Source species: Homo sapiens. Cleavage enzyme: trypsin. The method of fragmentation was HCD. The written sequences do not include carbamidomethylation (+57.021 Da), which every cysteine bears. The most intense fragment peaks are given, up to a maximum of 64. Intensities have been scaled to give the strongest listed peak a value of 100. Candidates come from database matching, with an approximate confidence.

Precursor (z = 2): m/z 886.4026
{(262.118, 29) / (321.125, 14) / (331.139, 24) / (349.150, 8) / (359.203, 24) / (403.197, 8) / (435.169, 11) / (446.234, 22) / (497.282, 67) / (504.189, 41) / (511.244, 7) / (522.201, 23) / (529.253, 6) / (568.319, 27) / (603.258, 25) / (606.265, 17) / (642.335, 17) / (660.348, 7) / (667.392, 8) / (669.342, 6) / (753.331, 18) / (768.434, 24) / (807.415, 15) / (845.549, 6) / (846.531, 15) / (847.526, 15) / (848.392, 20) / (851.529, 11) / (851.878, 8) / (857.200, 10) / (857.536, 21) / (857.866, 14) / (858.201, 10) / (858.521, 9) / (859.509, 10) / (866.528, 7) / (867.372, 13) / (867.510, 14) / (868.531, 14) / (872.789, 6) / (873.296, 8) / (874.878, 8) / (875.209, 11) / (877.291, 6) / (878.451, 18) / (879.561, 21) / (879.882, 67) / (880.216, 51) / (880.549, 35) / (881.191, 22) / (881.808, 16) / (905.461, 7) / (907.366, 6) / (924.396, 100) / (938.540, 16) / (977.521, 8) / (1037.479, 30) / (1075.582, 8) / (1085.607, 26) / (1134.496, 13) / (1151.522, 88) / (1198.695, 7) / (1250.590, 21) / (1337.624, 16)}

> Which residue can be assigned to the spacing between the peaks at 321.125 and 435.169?
Between the peaks lies a gap of 114.044, matching asparagine (N), for which the residue mass is 114.043.

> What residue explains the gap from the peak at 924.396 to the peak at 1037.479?
They sit 113.083 apart, and that matches leucine or isoleucine (L/I) (residue mass 113.084).

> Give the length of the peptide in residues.
Its length is 15 residues.

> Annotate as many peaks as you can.
359.203 (y3), 446.234 (y4), 606.265 (y5), 753.331 (y6), 867.372 (y7), 924.396 (y8), 1037.479 (y9), 1151.522 (y10), 1250.590 (y11), 1337.624 (y12), 321.125 (b2), 435.169 (b3), 522.201 (b4), 848.392 (b7), 907.366 (y8-NH3), 1134.496 (y10-NH3), 504.189 (b4-H2O), 603.258 (b5-H2O), 331.139 (internal-FNS-H2O), 349.150 (internal-FNS)

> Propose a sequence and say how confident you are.
* [Acetyl]-MFNSVNLGNFCSPSR, 90%

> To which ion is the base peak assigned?
The identity of the m/z 924.396 peak is y8: the last 8 residues (GNFCSPSR), charge 1+.

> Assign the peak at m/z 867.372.
mz=867.372; ion=y7; description=the last 7 residues (NFCSPSR), charge 1+

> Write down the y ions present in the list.
y3, y4, y5, y6, y7, y8, y9, y10, y11 and y12.